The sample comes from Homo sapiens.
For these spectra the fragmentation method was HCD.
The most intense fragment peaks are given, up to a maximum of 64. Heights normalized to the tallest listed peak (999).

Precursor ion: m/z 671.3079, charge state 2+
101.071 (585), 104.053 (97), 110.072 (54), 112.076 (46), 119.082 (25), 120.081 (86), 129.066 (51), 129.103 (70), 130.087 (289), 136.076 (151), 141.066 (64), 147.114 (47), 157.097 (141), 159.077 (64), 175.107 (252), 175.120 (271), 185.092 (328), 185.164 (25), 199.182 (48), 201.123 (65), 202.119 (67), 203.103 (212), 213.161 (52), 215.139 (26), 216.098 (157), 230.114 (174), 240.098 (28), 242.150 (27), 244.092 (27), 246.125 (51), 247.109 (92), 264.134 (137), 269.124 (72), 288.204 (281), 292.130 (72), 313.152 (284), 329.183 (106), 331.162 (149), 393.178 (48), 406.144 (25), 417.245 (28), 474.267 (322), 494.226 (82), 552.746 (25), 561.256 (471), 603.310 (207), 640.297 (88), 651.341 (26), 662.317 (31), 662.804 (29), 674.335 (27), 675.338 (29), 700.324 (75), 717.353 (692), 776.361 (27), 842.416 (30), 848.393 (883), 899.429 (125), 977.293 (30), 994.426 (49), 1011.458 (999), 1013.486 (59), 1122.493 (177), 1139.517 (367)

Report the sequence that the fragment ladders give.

The neutral mass calculated from the precursor m/z 671.3079 and charge 2+ is 1340.601 Da.

y-ion ladder, read starting at the C-terminus, from H2O plus a proton (19.018):
y1 175.120: +156.102 = R
y2 288.204: +113.084 = L/I
y3 417.245: +129.041 = E
y4 474.267: +57.022 = G
y5 603.310: +129.043 = E
y6 717.353: +114.043 = N
y7 848.393: +131.040 = M
y8 1011.458: +163.065 = Y
y9 1139.517: +128.059 = Q
Subtract the last y ion from the whole peptide (MH+): 202.09 = maybe A + M, or T + T; order not shown

b ladder from the N-terminus, baseline proton = 1.007:
b2 203.103: +202.096 = maybe A + M, or T + T; order not shown
b3 331.162: +128.059 = Q
b4 494.226: +163.064 = Y

These steps get as far as [202.096 Da]QYMNEGELR, leaving the gaps open. I and L are not distinguished.

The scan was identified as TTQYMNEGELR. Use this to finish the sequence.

TT weighs 202.095, for the gap of 202.096.
Its calculated mass is 1340.603 Da, and the precursor gives 1340.601.

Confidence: 99%
Peaks accounted for: 101.071 = imm Q, 104.053 = imm M, 136.076 = imm Y, 175.107 = a(2), 175.120 = y(1), 185.092 = b(2)-H2O, 202.119 = int TQ-CO, 203.103 = b(2), 216.098 = int NE-CO, 230.114 = int TQ, 244.092 = int NE, 264.134 = int QY-CO, 288.204 = y(2), 292.130 = int QY, 313.152 = b(3)-H2O, 331.162 = b(3), 393.178 = int TQY, 417.245 = y(3), 474.267 = y(4), 494.226 = b(4), 561.256 = y(9)-H2O++, 603.310 = y(5), 700.324 = y(6)-NH3, 717.353 = y(6), 848.393 = y(7), 994.426 = y(8)-NH3, 1011.458 = y(8), 1122.493 = y(9)-NH3, 1139.517 = y(9)